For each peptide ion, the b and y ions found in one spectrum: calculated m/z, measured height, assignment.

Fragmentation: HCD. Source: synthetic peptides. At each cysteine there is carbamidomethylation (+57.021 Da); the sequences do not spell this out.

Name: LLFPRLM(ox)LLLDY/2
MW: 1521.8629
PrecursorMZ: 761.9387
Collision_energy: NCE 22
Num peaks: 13
182.081 26 y1
227.175 78 b2
297.108 98 y2
374.244 22 b3
410.192 22 y3
557.346 100 b9²⁺
613.888 32 b10²⁺
648.855 62 y10²⁺
671.402 63 b11²⁺
1000.601 24 b8
1113.685 66 b9
1149.634 24 y9
1341.796 18 b11

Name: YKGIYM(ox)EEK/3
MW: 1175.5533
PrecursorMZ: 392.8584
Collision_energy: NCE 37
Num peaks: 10
147.113 100 y1
276.155 71 y2
292.166 46 b2
349.187 42 b3
405.198 45 y3
462.271 31 b4
552.233 42 y4
625.334 8 b5
715.297 10 y5
885.402 5 y7

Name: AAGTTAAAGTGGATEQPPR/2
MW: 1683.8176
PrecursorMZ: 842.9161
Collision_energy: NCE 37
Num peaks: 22
143.081 14 b2
175.119 12 y1
200.103 11 b3
272.172 6 y2
301.151 9 b4
369.224 60 y3
402.198 9 b5
473.235 9 b6
497.283 35 y4
544.273 5 b7
615.310 2 b8
626.326 6 y5
727.373 12 y6
798.410 7 y7
855.432 14 y8
912.453 44 y9
1013.501 23 y10
1070.522 100 y11
1141.560 81 y12
1212.597 58 y13
1283.634 34 y14
1384.682 14 y15

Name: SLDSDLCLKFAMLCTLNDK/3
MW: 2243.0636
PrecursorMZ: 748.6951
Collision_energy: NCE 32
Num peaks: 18
147.113 34 y1
201.123 100 b2
262.140 10 y2
316.150 35 b3
376.183 19 y3
590.314 20 y5
670.839 11 y11²⁺
727.381 9 y12²⁺
750.345 37 y6
807.396 19 y13²⁺
863.429 30 y7
863.938 12 y14²⁺
964.968 18 y16²⁺
994.470 33 y8
1022.481 64 y17²⁺
1065.507 23 y9
1212.575 29 y10
1340.670 13 y11

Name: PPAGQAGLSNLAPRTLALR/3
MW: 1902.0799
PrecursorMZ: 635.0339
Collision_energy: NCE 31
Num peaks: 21
175.119 25 y1
195.113 7 b2
266.150 8 b3
323.171 6 b4
449.285 2 y8²⁺
451.230 7 b5
505.827 2 y9²⁺
522.267 3 b6
573.372 3 y5
579.289 3 b7
606.365 11 y11²⁺
662.907 10 y12²⁺
691.417 58 y13²⁺
726.936 68 y14²⁺
790.965 19 y15²⁺
808.449 10 b17²⁺
819.476 85 y16²⁺
854.995 100 y17²⁺
864.991 13 b18²⁺
893.448 9 b10
903.521 77 y18²⁺

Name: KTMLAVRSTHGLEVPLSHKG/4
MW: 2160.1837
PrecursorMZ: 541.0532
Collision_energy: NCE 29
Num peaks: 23
204.134 11 y2
230.150 2 b2
319.685 76 y6²⁺
341.193 6 y3
361.190 1 b3
369.219 6 y7²⁺
375.878 5 b10³⁺
394.885 13 b11³⁺
428.225 13 y4
432.580 12 b12³⁺
475.594 84 b13³⁺
508.617 29 b14³⁺
518.793 4 y10²⁺
591.824 18 b11²⁺
638.362 100 y6
644.688 8 y18³⁺
648.366 14 b12²⁺
678.370 24 y19³⁺
712.888 62 b13²⁺
737.430 10 y7
762.422 23 b14²⁺
866.473 8 y8
867.490 3 b16²⁺

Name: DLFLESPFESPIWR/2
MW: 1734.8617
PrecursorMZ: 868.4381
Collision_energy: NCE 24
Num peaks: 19
175.119 9 y1
229.118 27 b2
361.198 7 y2
376.187 79 b3
489.271 31 b4
516.269 8 y8²⁺
559.785 10 y9²⁺
571.335 27 y4
618.313 30 b5
658.367 21 y5
680.848 7 y11²⁺
705.345 23 b6
754.383 6 y12²⁺
787.410 10 y6
1031.531 100 y8
1078.509 8 b9
1118.563 75 y9
1247.605 45 y10
1360.690 14 y11